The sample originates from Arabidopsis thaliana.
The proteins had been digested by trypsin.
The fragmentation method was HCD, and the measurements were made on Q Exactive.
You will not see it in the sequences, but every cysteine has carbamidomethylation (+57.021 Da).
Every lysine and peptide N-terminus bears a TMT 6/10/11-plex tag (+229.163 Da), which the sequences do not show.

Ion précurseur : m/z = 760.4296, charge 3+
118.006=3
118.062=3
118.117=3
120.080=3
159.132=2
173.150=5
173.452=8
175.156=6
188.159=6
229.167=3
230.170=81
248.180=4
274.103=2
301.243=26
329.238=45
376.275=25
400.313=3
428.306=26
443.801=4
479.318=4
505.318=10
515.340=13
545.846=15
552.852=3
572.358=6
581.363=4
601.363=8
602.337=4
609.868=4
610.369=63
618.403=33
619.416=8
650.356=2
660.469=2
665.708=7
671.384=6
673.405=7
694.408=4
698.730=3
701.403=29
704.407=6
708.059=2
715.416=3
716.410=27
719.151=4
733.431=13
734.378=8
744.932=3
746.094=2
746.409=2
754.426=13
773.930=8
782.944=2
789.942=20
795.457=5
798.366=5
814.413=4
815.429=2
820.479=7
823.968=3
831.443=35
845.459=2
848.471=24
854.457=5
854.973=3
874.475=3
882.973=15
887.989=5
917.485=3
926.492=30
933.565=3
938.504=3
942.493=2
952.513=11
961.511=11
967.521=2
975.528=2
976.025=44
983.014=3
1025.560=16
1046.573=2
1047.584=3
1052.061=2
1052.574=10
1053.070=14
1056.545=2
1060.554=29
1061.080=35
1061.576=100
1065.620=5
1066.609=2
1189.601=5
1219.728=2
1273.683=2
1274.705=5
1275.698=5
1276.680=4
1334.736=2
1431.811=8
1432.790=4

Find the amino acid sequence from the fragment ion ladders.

From precursor m/z 760.4296 and charge 3+, the neutral mass comes to 2278.267 Da.

y ions in order from the C-terminus, measured from water plus a proton (19.018):
y1 376.275: +357.257 = K(+229.16)
y2 505.318: +129.043 = E
y3 618.403: +113.085 = L/I
y4 733.431: +115.028 = D
y6 1219.728: +486.297 = a gap, perhaps E + K(+229.16)
y8 1431.811: +212.083 = a gap, perhaps D + P
Beyond the last y ion, up to the whole peptide (MH+): 847.46 = a stretch of undetermined residues

From a start of one proton (1.007), the b ions read from the N-terminal end:
b1 329.238: +328.231 = V with the terminal +229.16
b2 428.306: +99.068 = V
b3 515.340: +87.034 = S
b4 572.358: +57.018 = G
b5 701.403: +129.045 = E
b6 848.471: +147.068 = F
b8 1060.554: +212.083 = a gap, perhaps D + P
b9 1189.601: +129.047 = E

Across the two ladders, b 1189.601 to the complement of y 733.431: 357.25 = K(+229.16)

These singly charged ions give only part of the sequence: VVSGEF<212.083>EKDLEK. I and L are not distinguished.

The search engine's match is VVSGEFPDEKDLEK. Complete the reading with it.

PD accounts for the 212.083 gap (calc. 212.080).
Total: 2278.267 Da calculated, 2278.267 Da from the precursor.

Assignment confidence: very strong
Fragment assignments:
120.080: imm F
230.170: tag ion
274.103: internal-SGE
301.243: a1
329.238: b1
376.275: y1
400.313: a2
428.306: b2
505.318: y2
515.340: b3
545.846: y5(2+)
572.358: b4
601.363: y6-18(2+)
602.337: internal-DEK
610.369: y6(2+)
618.403: y3
673.405: a5
701.403: b5
715.416: y4-18
716.410: y8(2+)
733.431: y4
754.426: precursor-18(3+)
773.930: b10(2+)
789.942: y9(2+)
814.413: internal-PDEKD
820.479: a6
831.443: b11(2+)
845.459: y10-18(2+)
848.471: b6
854.457: y10(2+)
882.973: y11(2+)
887.989: b12(2+)
917.485: y12-18(2+)
926.492: y12(2+)
952.513: b13(2+)
967.521: y13-17(2+)
976.025: y13(2+)
1060.554: b8
1189.601: b9
1219.728: y6
1431.811: y8